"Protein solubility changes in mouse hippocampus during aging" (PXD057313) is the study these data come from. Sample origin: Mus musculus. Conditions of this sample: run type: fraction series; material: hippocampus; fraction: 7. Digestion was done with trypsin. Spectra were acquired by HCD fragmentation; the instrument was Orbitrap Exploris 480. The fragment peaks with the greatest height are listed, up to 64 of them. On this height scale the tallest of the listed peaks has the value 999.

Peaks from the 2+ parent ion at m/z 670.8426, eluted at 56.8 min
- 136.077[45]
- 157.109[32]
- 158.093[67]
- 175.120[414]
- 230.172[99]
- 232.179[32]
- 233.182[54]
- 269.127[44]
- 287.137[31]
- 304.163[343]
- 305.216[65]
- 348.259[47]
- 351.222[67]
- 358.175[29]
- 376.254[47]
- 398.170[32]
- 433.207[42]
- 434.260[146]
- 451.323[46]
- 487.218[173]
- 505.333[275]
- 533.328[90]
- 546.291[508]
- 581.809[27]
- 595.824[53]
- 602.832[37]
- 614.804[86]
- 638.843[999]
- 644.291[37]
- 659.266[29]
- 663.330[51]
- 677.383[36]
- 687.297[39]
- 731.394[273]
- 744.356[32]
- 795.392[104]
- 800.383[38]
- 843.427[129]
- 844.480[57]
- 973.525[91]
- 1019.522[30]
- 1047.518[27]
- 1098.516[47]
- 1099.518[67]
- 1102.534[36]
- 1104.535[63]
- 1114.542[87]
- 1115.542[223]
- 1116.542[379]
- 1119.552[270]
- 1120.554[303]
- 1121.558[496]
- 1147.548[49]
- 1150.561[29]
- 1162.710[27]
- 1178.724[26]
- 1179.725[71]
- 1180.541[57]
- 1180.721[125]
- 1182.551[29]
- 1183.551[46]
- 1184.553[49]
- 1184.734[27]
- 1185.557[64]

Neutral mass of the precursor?
1339.671 Da, where the mass equals 2 times (m/z − 1.00728).

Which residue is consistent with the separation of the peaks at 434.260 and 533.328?
The gap amounts to 99.068; the matching residue is valine (V) at residue mass 99.068.

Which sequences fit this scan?
(tmtpro)-EVM(ox)DLEER, very high

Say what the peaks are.
157.109 [y1-18] | 158.093 [y1-17] | 175.120 [y1] | 287.137 [y2-17] | 304.163 [y2] | 305.216 [cleaved tag] | 433.207 [y3] | 434.260 [b1] | 505.333 [a2] | 533.328 [b2] | 546.291 [y4] | 638.843 [precursor-64^2+] | 644.291 [y5-17] | 731.394 [b4-64] | 744.356 [y6-64] | 795.392 [b4] | 843.427 [y7-64] | 844.480 [b5-64] | 973.525 [b6-64]